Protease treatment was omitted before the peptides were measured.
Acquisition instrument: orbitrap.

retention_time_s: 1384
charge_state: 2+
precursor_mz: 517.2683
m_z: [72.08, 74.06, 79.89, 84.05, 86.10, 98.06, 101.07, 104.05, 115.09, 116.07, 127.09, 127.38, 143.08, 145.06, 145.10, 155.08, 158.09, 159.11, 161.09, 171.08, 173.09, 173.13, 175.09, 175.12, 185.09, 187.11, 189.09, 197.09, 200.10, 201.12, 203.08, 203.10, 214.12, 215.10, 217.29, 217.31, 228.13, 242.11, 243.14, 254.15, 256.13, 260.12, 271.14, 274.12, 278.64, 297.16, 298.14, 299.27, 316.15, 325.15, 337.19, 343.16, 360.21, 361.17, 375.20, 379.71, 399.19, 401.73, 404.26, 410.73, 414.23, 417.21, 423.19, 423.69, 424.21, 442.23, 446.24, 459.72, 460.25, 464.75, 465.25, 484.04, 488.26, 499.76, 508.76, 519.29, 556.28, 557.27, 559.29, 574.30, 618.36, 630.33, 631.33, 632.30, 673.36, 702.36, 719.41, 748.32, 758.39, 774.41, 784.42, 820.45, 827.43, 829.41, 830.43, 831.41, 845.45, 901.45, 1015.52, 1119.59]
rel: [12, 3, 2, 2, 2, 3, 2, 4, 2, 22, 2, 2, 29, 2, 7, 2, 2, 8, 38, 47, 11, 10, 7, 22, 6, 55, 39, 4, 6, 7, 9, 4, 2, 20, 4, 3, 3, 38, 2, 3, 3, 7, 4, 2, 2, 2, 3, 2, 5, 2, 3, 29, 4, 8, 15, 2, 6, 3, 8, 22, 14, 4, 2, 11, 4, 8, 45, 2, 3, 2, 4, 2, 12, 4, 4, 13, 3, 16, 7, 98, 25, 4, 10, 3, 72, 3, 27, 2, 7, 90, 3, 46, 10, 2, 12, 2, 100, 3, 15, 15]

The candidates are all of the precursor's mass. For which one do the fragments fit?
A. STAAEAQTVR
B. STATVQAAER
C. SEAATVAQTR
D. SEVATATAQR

Choice B, STATVQAAER.

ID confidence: 0.99
Peak assignments:
* 845.45 = y8
* 574.30 = y5
* 774.41 = y7
* 673.36 = y6
* 171.08 = b2-H2O
* 446.24 = y4
* 189.09 = b2
* 242.11 = b3-H2O
* 161.09 = a2
* 143.08 = internal AA
* 343.16 = b4-H2O
* 175.12 = y1
* 557.27 = y5-NH3
* 375.20 = y3
* 414.23 = y8-H2O 2+
* 72.08 = imm(V)
* 173.09 = internal TA
* 827.43 = y8-H2O
* 173.13 = internal TV-CO
* 442.23 = b5-H2O
* 361.17 = b4
* 201.12 = internal TV
* 145.10 = internal TA-CO
* 260.12 = b3
* 200.10 = internal QA
* 271.14 = internal QAA
* 337.19 = y6 2+
* 556.28 = y5-H2O
* 228.13 = internal VQ
* 74.06 = imm(T)
* 278.64 = y5-H2O 2+
* 84.05 = imm(E-H2O)
* 464.75 = y9-H2O 2+
* 158.09 = y1-NH3
* 101.07 = imm(Q)
* 115.09 = internal AA-CO
* 155.08 = internal TA-H2O